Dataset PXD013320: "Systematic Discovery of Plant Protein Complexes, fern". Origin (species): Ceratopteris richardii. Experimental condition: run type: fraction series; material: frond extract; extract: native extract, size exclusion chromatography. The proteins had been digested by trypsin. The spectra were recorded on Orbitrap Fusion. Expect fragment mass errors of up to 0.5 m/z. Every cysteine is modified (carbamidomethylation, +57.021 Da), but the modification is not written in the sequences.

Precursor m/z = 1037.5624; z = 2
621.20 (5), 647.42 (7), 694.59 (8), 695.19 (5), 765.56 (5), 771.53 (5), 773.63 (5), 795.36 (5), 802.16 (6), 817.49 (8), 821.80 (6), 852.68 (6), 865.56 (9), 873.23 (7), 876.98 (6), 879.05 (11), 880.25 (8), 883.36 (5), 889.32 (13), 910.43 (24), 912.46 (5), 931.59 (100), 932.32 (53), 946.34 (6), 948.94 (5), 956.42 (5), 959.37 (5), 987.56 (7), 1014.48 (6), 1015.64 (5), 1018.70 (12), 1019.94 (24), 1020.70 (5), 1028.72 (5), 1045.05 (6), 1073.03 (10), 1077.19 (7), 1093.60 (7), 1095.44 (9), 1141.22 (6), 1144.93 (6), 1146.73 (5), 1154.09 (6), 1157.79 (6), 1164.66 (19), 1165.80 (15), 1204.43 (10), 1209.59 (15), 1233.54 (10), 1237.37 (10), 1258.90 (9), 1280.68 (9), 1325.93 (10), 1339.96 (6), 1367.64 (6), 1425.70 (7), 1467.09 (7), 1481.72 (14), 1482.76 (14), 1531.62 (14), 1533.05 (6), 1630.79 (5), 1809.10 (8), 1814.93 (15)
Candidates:
#1 VLPGILGGSADLASSN(deam)M(ox)TLLK	0.50
#2 VLPGLLGGSADLASSN(deam)M(ox)TLLK	0.50
Ions assigned (first sequence): 865.56 is b10 | 910.43 is y8 | 931.59 is y19(2+) | 1028.72 is prec-H2O(2+) | 1093.60 is b12 | 1146.73 is b13-H2O | 1164.66 is b13 | 1165.80 is b13 M+1 | 1209.59 is y11 | 1233.54 is b14-H2O | 1280.68 is y12 | 1367.64 is y13 | 1481.72 is y15 | 1482.76 is y15 M+1 | 1814.93 is b19